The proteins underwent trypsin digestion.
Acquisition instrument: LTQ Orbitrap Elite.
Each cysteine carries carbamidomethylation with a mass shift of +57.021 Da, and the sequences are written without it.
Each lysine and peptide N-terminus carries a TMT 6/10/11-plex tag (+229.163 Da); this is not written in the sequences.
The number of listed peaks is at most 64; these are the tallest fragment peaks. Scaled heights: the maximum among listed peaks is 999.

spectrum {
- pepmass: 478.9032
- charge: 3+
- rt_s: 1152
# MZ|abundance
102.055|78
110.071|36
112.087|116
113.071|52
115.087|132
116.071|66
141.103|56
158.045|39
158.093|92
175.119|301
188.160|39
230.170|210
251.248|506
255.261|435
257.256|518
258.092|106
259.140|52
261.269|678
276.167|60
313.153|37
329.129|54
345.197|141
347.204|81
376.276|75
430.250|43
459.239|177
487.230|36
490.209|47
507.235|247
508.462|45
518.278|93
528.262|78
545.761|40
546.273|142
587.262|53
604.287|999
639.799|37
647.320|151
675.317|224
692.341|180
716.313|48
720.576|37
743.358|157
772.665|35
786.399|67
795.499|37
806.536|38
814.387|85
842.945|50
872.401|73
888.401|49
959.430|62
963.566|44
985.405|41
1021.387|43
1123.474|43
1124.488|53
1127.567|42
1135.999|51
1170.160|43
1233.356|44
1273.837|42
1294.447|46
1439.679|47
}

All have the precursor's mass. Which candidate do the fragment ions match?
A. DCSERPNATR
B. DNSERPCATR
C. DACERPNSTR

Candidate B: DNSERPCATR.

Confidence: almost certain
What each peak is:
ion	m/z
immonium E	102.055
immonium R-17	112.087
y(1)-17	158.093
y(1)	175.119
whole tag	230.170
internal-PC	258.092
y(2)-17	259.140
y(2)	276.167
internal-PCA	329.129
b(1)	345.197
y(3)	347.204
b(2)	459.239
internal-NSER	487.230
y(4)-17	490.209
y(4)	507.235
a(3)	518.278
b(3)-18	528.262
y(9)(2+)	545.761
b(3)	546.273
y(5)-17	587.262
y(5)	604.287
a(4)	647.320
b(4)	675.317
y(6)-17	743.358
b(5)-17	814.387
y(7)-17	872.401
y(8)-17	959.430